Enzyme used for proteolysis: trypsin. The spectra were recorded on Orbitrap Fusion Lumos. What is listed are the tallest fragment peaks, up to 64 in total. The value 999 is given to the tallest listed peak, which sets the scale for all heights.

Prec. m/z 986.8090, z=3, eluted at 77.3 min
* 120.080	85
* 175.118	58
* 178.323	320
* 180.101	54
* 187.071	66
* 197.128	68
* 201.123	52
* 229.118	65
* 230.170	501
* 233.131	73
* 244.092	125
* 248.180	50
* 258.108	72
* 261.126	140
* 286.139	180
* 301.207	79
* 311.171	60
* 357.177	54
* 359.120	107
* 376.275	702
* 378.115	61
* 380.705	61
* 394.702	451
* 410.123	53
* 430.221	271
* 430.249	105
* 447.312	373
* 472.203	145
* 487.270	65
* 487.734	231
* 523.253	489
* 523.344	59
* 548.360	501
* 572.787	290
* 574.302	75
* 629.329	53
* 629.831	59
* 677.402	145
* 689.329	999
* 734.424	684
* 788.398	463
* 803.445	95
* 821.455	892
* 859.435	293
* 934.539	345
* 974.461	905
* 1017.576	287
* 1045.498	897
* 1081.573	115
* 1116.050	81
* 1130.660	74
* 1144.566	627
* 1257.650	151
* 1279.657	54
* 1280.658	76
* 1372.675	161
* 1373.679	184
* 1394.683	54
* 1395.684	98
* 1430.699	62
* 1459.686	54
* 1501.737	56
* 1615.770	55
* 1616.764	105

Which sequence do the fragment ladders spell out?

The precursor sits at m/z 986.8090 with charge 3+, so the neutral mass is 2957.405 Da.

y series from the C-terminal end, starting value H2O + H+ (19.018):
y1 376.275: +357.257 = K(+229.16)
y2 447.312: +71.037 = A
y3 548.360: +101.048 = T
y4 677.402: +129.042 = E
y5 734.424: +57.022 = G
y6 821.455: +87.031 = S
y7 934.539: +113.084 = L/I
y8 1081.573: +147.034 = M(+15.99)
How far from the last y ion to MH+? 1876.84 = an unread stretch

Take a proton (1.007) as the start and read the b series from the N-terminus:
b1 301.207: +300.200 = A with the terminal +229.16
b2 430.249: +129.042 = E
b3 487.270: +57.021 = G
b4 574.302: +87.032 = S
b5 689.329: +115.027 = D
b6 788.398: +99.069 = V
b7 859.435: +71.037 = A
b8 974.461: +115.026 = perhaps D
b9 1045.498: +71.037 = A
b10 1144.566: +99.068 = V
b11 1257.650: +113.084 = L/I
b12 1372.675: +115.025 = D
b 1615.770: +243.095 = a gap (could be D + Q, or E + N, or G + W, in either order)

From b 1615.770, y 1081.573 and the neutral mass: 262.08 = a gap (could be C(+45.99) + L/I, or D + F, or D + M(+15.99), or M + M, in either order)

These singly charged ions give only part of the sequence: (tmt)-AEGSDVA(115.026 Da)AVLD(243.095 Da)(262.08 Da)M(ox)LSGETAK(tmt). Leu and Ile weigh the same, so both are written L.

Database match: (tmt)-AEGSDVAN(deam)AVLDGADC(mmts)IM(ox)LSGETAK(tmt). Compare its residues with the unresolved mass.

115.026: N(deam), 115.027 by calculation
243.095: GAD, 243.086 by calculation
262.08: C(mmts)I, 262.081 by calculation
The whole peptide comes to 2957.407 Da, against 2957.405 measured.

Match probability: 0.99
Peaks accounted for: 187.071 is internal EG; 201.123 is internal LS; 229.118 is internal LD; 230.170 is tag ion; 233.131 is internal IM(ox)-CO; 244.092 is internal DGA; 258.108 is internal AN(deam)A; 261.126 is internal IM(ox); 286.139 is internal DVA; 301.207 is b1+; 357.177 is internal VAN(deam)A; 359.120 is internal DGAD; 376.275 is y1+; 378.115 is internal DC(mmts)I; 410.123 is internal C(mmts)IM(ox); 430.249 is b2+; 447.312 is y2+; 487.270 is b3+; 548.360 is y3+; 574.302 is b4+; 677.402 is y4+; 689.329 is b5+; 734.424 is y5+; 788.398 is b6+; 803.445 is y6-H2O+; 821.455 is y6+; 859.435 is b7+; 934.539 is y7+; 974.461 is b8+; 1017.576 is y8-CH4SO+; 1045.498 is b9+; 1081.573 is y8+; 1130.660 is y9-CH4SO+; 1144.566 is b10+; 1257.650 is b11+; 1279.657 is y10-CH4SO+; 1280.658 is y10-CH4SO+ M+1; 1372.675 is b12+; 1373.679 is b12+ M+1; 1394.683 is y11-CH4SO+; 1615.770 is b15+; 1616.764 is b15+ M+1